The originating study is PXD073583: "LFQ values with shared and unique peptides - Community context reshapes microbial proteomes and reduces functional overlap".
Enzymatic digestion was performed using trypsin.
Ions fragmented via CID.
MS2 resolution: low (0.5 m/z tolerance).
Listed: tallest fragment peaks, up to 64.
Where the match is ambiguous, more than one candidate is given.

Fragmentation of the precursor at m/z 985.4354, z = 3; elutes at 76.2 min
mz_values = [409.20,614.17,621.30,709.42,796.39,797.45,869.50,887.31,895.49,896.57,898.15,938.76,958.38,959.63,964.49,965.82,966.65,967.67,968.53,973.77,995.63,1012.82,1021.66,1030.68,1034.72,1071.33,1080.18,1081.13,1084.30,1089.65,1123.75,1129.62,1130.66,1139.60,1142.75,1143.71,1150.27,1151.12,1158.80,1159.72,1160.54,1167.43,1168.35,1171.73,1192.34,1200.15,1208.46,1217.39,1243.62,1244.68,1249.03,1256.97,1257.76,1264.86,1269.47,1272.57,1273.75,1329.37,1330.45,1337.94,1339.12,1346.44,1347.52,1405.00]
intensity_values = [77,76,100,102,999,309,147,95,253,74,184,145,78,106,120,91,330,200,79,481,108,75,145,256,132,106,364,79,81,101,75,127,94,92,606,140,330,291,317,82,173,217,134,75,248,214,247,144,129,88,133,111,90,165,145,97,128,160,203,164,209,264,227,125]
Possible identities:
- AVEDAQSSVDSAWDSYNYAVSQYEAAK - 0.90
PTMs: none
Molecular formula: C128H184N32O49
Calculated monoisotopic mass: 2953.2890 Da
Matched intensity: 38%
Backbone bonds with an ion: 10 of 26
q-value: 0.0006
Protein match: RND family efflux transporter, MFP subunit (SAMN02745229_03661, A0A1M6E4U2)
Residues whose order the peaks leave open: A1-Q6, D10-A12, W13-Y16, Q22-K27
Peak labels: b6 614.17, y6 709.42, y7 796.39, y7 13C 797.45, b9-H2O 869.50, b9 887.31, y8 895.49, y8 13C 896.57, y15++ 898.15, y9 966.65, y9 13C 967.67, b19-H2O++ 1021.66, b19++ 1030.68, y18++ 1034.72, b20++ 1080.18, y19++ 1084.30, b21++ 1123.75, y10 1129.62, y10 13C 1130.66, b12 1160.54, y11 1243.62, y11 13C 1244.68